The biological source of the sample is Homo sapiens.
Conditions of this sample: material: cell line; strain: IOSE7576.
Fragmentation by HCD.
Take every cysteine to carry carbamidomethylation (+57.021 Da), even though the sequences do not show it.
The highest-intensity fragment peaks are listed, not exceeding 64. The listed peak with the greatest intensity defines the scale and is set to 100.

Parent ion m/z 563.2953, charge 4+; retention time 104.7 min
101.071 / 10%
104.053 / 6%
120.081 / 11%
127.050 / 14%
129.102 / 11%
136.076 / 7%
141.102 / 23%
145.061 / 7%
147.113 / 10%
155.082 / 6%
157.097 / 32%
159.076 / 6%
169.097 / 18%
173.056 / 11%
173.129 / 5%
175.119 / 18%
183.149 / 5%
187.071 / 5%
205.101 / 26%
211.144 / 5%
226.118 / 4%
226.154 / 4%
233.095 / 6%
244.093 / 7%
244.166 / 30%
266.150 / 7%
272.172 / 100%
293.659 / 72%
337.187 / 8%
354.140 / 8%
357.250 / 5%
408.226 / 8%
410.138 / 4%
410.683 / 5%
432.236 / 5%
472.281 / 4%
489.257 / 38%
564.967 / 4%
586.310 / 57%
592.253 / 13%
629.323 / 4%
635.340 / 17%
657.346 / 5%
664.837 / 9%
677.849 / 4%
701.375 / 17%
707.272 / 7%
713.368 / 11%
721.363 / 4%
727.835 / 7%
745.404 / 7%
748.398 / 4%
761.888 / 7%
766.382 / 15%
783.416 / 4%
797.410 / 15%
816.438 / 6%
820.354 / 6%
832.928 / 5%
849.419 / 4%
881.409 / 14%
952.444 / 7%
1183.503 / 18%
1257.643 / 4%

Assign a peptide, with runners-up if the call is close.
- APPAAGQQQPPREPPAAPGAWR: very strong

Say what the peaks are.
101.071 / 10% imm. Q
104.053 / 6% ?
120.081 / 11% ?
127.050 / 14% ?
129.102 / 11% ?
136.076 / 7% ?
141.102 / 23% a2
145.061 / 7% ?
147.113 / 10% ?
155.082 / 6% ?
157.097 / 32% ?
159.076 / 6% ?
169.097 / 18% b2
173.056 / 11% ?
173.129 / 5% ?
175.119 / 18% y1
183.149 / 5% ?
187.071 / 5% ?
205.101 / 26% ?
211.144 / 5% ?
226.118 / 4% APG internal
226.154 / 4% ?
233.095 / 6% ?
244.093 / 7% ?
244.166 / 30% ?
266.150 / 7% b3
272.172 / 100% ?
293.659 / 72% y5^2+
337.187 / 8% b4
354.140 / 8% ?
357.250 / 5% ?
408.226 / 8% b5
410.138 / 4% ?
410.683 / 5% ?
432.236 / 5% y3
472.281 / 4% ?
489.257 / 38% y4
564.967 / 4% ?
586.310 / 57% y5
592.253 / 13% ?
629.323 / 4% ?
635.340 / 17% ?
657.346 / 5% y6
664.837 / 9% b13^2+
677.849 / 4% ?
701.375 / 17% y13^2+
707.272 / 7% ?
713.368 / 11% b14^2+
721.363 / 4% b8
727.835 / 7% ?
745.404 / 7% ?
748.398 / 4% ?
761.888 / 7% b15^2+
766.382 / 15% ?
783.416 / 4% ?
797.410 / 15% b16^2+
816.438 / 6% ?
820.354 / 6% ?
832.928 / 5% b17^2+
849.419 / 4% b9
881.409 / 14% ?
952.444 / 7% ?
1183.503 / 18% ?
1257.643 / 4% ?

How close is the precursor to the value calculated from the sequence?
The theoretical value, m/z 563.2936, yields a relative error of +3.0 ppm.

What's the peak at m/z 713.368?
At m/z 713.368: b14^2+, corresponding to the first 14 residues (APPAAGQQQPPREP), charge 2+.